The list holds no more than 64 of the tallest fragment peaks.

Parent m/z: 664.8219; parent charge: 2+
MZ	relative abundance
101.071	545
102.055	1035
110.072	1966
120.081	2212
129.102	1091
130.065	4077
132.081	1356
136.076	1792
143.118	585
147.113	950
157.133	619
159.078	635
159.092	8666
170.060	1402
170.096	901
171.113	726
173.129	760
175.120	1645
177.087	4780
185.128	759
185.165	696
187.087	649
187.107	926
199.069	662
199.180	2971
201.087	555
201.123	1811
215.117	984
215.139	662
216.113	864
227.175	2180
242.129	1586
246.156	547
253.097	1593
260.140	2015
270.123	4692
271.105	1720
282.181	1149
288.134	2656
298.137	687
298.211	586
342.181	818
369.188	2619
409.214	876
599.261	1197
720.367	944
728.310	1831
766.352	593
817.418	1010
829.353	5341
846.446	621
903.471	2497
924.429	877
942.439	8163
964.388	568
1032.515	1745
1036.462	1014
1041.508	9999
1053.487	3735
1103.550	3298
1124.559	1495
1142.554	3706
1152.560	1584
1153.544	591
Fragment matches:
m/z 177.087: y(2)
m/z 599.261: y(6)
m/z 728.310: y(7)
m/z 829.353: y(8)
m/z 942.439: y(9)
m/z 1041.508: y(10)
m/z 1142.554: y(11)
m/z 288.134: b(2)
m/z 1053.487: b(9)
m/z 1152.560: b(10)
m/z 159.078: y(2)-H2O
m/z 924.429: y(9)-H2O
m/z 270.123: b(2)-H2O
m/z 369.188: b(3)-H2O
m/z 260.140: a(2)
m/z 1124.559: a(10)
m/z 173.129: internal TV-CO
m/z 187.107: internal VS
m/z 201.123: internal TV
m/z 215.139: internal LT
m/z 102.055: imm E
m/z 159.092: imm W
Putative IDs:
* WTVLTETAEVSA + a sodium ion in place of a proton (+21.982 Da) (site open) (highly likely)
Organism: Paracoccus denitrificans

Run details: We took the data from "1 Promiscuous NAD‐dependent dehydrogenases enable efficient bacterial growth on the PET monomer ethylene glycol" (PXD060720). The sample originates from Paracoccus denitrificans SD1. Proteins were digested with trypsin. The fragmentation method was HCD, and the measurements were made on Orbitrap Exploris 480.